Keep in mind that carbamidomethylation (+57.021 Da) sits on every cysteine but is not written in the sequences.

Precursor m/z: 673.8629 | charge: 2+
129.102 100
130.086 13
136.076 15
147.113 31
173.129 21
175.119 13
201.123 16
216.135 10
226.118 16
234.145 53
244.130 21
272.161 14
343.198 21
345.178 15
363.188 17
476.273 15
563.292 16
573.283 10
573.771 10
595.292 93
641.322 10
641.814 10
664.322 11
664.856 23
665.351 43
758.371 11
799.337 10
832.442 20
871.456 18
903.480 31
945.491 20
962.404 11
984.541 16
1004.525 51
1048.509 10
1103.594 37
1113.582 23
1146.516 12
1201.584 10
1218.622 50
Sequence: KDVTANELLESK
Estimated probability: 0.99
Molecular formula: C57H99N15O22; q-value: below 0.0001; Residues the ladder does not order: N6-E7
What each peak is:
m/z 147.11: y1
m/z 234.15: y2
m/z 363.19: y3
m/z 476.27: y4
m/z 832.44: y7
m/z 903.48: y8
m/z 1004.53: y9
m/z 1103.59: y10
m/z 1218.62: y11
m/z 244.13: b2
m/z 343.20: b3
m/z 758.37: b7
m/z 871.46: b8
m/z 984.54: b9
m/z 1113.58: b10
m/z 129.10: y1-H2O
m/z 130.09: y1-NH3
m/z 345.18: y3-H2O
m/z 226.12: b2-H2O
m/z 216.14: a2
m/z 664.86: parent-H2O++
m/z 665.35: parent-NH3++
m/z 173.13: int. VT-CO
m/z 201.12: int. VT
m/z 272.16: int. VTA

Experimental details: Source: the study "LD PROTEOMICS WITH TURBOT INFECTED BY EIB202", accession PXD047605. This one is from Scophthalmus maximus. Sample conditions: material: liver lipid droplets; time: 48 hours post-injection; treatment: PBS injection (control). Protein cleavage by trypsin. Instrument used: Q Exactive HF. Fragmentation used: HCD.